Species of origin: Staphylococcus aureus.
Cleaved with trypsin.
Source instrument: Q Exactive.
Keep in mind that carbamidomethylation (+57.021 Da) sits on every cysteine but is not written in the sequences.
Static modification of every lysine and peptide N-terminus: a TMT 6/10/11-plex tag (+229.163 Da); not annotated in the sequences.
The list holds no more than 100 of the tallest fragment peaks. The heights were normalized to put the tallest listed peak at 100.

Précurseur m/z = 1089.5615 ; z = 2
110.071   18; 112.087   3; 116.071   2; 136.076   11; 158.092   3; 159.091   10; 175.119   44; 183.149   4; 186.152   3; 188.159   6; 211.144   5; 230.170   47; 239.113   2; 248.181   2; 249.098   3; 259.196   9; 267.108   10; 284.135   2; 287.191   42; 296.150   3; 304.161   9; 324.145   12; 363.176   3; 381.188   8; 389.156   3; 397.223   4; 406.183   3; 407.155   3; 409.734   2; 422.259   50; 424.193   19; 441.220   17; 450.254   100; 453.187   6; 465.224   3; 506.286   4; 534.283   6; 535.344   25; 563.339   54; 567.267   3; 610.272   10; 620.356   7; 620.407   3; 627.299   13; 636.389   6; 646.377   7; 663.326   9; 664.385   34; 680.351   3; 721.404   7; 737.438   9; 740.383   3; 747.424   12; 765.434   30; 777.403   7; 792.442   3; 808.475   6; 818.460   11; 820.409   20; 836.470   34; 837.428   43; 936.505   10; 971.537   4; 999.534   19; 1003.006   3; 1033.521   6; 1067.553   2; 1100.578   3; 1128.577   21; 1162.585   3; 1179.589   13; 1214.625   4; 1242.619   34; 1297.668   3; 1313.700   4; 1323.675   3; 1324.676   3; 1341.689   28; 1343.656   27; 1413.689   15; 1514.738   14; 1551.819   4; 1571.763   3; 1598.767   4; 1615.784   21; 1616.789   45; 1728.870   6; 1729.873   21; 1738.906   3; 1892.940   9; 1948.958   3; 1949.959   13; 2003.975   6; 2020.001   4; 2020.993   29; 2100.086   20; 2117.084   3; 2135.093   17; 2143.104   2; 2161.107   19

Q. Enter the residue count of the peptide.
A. Residue count: 16.

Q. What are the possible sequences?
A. GYITTAYENVPLWHER, 99%

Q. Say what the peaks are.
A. b2 at 450.254, b3 at 563.339, a2 at 422.259, whole tag at 230.170, y1 at 175.119, y6 at 837.428, b1 at 287.191, b4 at 664.385, b6 at 836.470, b9 at 1242.619, b5 at 765.434, b10 at 1341.689, a3 at 535.344, y13 at 1615.784, b8 at 1128.577, y6-NH3 at 820.409, b7 at 999.534, y3-NH3 at 424.193, Imm-H at 110.071, y3 at 441.220, y11 at 1413.689, y12 at 1514.738, y4 at 627.299, y9 at 1179.589, b5-H2O at 747.424, int. WH at 324.145, Imm-Y at 136.076, b6-H2O at 818.460, Imm-W at 159.091, y4-NH3 at 610.272, y7 at 936.505, int. HE at 267.108, y2 at 304.161, a1 at 259.196, int. PLWHE at 663.326, a5 at 737.438, b4-H2O at 646.377, y14 at 1728.870, int. PLWH at 534.283, a6 at 808.475, y8-NH3 at 1033.521, int. WHE at 453.187, a4 at 636.389, int. PL at 211.144, a7 at 971.537, y13-NH3 at 1598.767, int. PLW at 397.223, b12 at 1551.819, a10 at 1313.700, int. PL-CO at 183.149, a9 at 1214.625, Imm-R-NH3 at 112.087, int. YEN at 407.155, int. WH-CO at 296.150, y1-NH3 at 158.092, int. HE-H2O at 249.098, y5 at 740.383, b10-H2O 13C at 1324.676, a8 at 1100.578, b10-H2O at 1323.675, int. HE-CO at 239.113